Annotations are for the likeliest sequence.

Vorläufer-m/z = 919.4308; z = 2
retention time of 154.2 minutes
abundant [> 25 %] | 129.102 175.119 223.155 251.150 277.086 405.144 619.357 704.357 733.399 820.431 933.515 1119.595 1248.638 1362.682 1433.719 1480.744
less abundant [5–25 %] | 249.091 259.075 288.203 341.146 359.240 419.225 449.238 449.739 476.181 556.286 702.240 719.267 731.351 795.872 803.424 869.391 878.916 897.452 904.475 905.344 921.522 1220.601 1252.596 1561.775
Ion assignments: y_7 = 820.431; y_5 = 619.357; y_9 = 1119.595; y_8 = 933.515; b_3 = 405.144; y_11 = 1362.682; y_12 = 1433.719; y_10 = 1248.638; y_6 = 733.399; y_1 = 175.119; b_2 = 277.086; b_4 = 476.181; b_6 = 719.267; y_3 = 359.240; y_2 = 288.203; b_3-64 = 341.146; y_13 = 1561.775; b_6-17 = 702.240; b_2-18 = 259.075; b_7 = 905.344; a_2 = 249.091
Putative IDs:
* M[Oxidation]EQANEWLSNPYALR, near certain, 99%
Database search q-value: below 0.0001 | Protein: Vinculin (Vinc, O46037) | Protein positions: 276-290 | Species: Drosophila melanogaster | Residues whose order the peaks leave open: M1-E2, P11-Y12

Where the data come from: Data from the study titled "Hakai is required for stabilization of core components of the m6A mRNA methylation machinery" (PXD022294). The material is from Drosophila melanogaster. The sample: strain: S2R+; material: cells; genotype: control knockdown (lacZ dsRNA). Digested with trypsin. Mass spectrometer Q Exactive Plus, fragmentation HCD.